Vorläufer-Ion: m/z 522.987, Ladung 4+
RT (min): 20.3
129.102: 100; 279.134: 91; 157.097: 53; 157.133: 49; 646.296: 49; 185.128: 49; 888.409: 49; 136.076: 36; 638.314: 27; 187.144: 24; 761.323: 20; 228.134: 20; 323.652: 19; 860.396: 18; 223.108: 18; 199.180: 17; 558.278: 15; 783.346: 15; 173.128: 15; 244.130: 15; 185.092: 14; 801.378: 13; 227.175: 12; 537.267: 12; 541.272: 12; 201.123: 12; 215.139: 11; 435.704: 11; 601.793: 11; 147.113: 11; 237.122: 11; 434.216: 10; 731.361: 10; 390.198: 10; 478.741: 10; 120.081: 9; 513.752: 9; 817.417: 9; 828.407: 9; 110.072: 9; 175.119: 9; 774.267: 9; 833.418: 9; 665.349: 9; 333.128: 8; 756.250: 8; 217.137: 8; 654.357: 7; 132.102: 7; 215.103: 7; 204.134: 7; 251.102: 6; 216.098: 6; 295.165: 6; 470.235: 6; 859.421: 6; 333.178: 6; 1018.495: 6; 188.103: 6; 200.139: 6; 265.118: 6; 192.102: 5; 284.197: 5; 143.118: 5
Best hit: C[+57.0215]THGGC[+57.0215]TISPSNYIAHEGK 0.90
Matched intensity: 23%
Cleavages seen: 11 of 18
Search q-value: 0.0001
Protein: LIM domain-containing protein WLIM1 (WLIM1, Q94JX5)
Residues: 137-155
Observed mass: 2087.919 Da
Order not shown by the fragments: C1-T7, S11-N12
Fragment matches:
110.072  H immonium
129.102  y1-H2O
136.076  Y immonium
147.113  y1
204.134  y2
333.178  y3
470.235  y4
541.272  y5
558.278  y10^2
601.793  y11^2
654.357  y6
756.250  b7-H2O
774.267  b7
817.417  y7
1018.495  y9

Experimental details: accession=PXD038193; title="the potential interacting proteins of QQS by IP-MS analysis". The material is from Arabidopsis thaliana. Conditions of this sample: material: anthers; time: flower stage 12-15; genotype: QQS overexpression (35S:QQS-Flag); extract: anti-FLAG immunoprecipitation. Proteins were cut into peptides with trypsin. Instrument: LTQ (fragmentation by HCD).